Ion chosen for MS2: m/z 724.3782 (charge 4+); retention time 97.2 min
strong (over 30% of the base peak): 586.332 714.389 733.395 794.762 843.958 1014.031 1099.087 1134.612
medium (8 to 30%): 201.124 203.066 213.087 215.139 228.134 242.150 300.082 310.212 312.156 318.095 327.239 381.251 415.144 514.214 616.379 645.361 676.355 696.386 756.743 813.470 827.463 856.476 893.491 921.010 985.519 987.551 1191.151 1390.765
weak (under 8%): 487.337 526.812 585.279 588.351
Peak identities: 487.337 [y4]; 616.379 [y5]; 987.551 [y8]; 1390.765 [y11]; 856.476 [y14^2+]; 921.010 [y15^2+]; 985.519 [y16^2+]; 1014.031 [y17^2+]; 676.355 [y17^3+]; 1099.087 [y19^2+]; 1134.612 [y20^2+]; 756.743 [y20^3+]; 1191.151 [y21^2+]; 827.463 [y22^3+]; 203.066 [b2]; 318.095 [b3]; 415.144 [b4]; 514.214 [b5]; 300.082 [b3-18]; 213.087 [internal DP]; 228.134 [internal GIG]; 242.150 [internal LAG]; 310.212 [internal PVL]; 312.156 [internal DPV]; 381.251 [internal PVLA]
Assignment: DSDPVLAGIGEEIAHFQKELEELKAR (near certain, 99%)
Precursor error: +0.5 ppm; Intensity explained: 62%; Cleavages seen: 14 of 25; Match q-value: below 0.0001; From protein: Nuclear pore complex protein Nup214 (Nup214, Q80U93); Organism: Mus musculus

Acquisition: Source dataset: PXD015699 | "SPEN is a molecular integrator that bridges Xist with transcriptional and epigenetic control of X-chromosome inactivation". The sample derives from Mus musculus. Enzyme used for proteolysis: trypsin. Instrument: Q Exactive HF-X (fragmentation by HCD).